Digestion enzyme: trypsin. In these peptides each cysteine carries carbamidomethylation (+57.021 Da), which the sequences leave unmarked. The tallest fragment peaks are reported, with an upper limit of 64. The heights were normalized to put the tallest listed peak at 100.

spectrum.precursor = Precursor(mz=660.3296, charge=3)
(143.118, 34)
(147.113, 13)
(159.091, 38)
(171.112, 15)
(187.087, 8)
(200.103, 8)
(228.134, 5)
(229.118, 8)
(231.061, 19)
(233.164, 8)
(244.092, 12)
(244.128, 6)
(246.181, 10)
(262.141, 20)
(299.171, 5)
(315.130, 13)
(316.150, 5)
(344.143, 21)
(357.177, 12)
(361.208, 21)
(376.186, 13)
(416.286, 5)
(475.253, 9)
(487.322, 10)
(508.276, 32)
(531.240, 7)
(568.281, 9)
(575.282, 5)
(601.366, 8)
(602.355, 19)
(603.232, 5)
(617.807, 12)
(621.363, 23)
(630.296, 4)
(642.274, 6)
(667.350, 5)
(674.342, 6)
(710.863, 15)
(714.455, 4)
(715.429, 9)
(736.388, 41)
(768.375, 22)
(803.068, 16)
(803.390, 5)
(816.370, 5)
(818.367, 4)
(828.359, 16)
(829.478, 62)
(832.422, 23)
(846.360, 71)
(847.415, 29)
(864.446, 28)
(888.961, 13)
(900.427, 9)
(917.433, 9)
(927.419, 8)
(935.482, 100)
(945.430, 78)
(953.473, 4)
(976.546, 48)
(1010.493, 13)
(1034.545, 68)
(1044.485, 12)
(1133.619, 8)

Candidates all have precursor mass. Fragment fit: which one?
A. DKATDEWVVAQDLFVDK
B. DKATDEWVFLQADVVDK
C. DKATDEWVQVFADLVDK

A - DKATDEWVVAQDLFVDK. Per candidate, the matched b and y ions number 14 for A, 9 for B and 9 for C.

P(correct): 99%
Marked peaks:
143.118: VA-CO internal
147.113: y1
159.091: Imm-W
171.112: VA internal
200.103: AQ internal
229.118: DL internal
244.092: QD internal
244.128: b2
262.141: y2
299.171: VAQ internal
315.130: AQD internal
357.177: QDL internal
361.208: y3
376.186: DLF internal
475.253: DLFV internal
508.276: y4
531.240: b5
621.363: y5
642.274: b6-H2O
736.388: y6
818.367: a7
828.359: b7-H2O
846.360: b7
847.415: y7-NH3
864.446: y7
917.433: a8
927.419: b8-H2O
935.482: y8
945.430: b8
1034.545: y9
1133.619: y10
Likely co-fragmented peptide: DDLFNINAGIVK/2 at m/z 659.85, with b2 231.061, y2 246.181, b3 344.143, y4 416.286, y5 487.322, y6 601.366